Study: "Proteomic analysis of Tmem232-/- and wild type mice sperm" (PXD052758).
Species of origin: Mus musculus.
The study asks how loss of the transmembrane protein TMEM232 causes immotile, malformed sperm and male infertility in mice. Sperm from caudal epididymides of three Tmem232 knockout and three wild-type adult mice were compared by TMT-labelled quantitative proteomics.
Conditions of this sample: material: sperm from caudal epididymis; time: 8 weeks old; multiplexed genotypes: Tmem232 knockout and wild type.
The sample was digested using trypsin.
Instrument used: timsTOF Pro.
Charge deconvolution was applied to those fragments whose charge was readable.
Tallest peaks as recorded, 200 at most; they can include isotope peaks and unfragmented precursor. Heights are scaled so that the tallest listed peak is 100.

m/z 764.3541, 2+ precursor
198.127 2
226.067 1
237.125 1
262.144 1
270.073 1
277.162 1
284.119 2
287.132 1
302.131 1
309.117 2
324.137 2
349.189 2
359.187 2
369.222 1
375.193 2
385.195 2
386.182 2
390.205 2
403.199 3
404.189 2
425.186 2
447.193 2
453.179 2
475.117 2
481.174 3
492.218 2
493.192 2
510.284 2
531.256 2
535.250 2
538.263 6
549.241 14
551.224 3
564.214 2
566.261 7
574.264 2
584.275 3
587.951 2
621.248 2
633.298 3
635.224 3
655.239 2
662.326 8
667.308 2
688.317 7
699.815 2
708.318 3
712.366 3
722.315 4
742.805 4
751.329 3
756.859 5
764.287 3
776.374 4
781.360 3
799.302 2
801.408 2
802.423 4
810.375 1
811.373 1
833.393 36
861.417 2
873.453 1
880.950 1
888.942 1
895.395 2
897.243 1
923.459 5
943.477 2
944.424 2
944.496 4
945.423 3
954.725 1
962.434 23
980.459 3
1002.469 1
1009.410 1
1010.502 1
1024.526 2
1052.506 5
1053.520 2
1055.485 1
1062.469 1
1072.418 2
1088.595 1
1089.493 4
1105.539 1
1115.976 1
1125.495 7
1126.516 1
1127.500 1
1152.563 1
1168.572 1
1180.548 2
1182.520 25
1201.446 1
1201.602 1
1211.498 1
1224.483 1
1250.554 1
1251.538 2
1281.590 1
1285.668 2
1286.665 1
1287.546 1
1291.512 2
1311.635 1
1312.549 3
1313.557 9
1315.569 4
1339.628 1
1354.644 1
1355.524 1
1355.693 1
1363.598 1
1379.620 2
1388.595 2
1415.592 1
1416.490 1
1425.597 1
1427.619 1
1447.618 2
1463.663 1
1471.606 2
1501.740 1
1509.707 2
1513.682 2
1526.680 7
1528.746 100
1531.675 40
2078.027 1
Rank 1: ITMGYEGNIGGMER
Match confidence: almost certain
Monoisotopic mass: 1526.6857 Da; Intensity explained: 29%; Cleavages seen: 9 of 13; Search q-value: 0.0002; Source protein: Serine palmitoyltransferase 3 (Sptlc3, Q8BG54); Location: 417-430; Species: Mus musculus; Observed mass: 1526.694 Da
Annotation:
833.393 y8
1182.520 y11
962.434 y9
549.241 y5
1313.557 y12
662.326 y6
1125.495 y10
566.261 b5
776.374 y7
481.174 int. MGYE
403.199 b4
944.424 y9-H2O
492.218 y4
453.179 int. TMGY
287.132 y2-NH3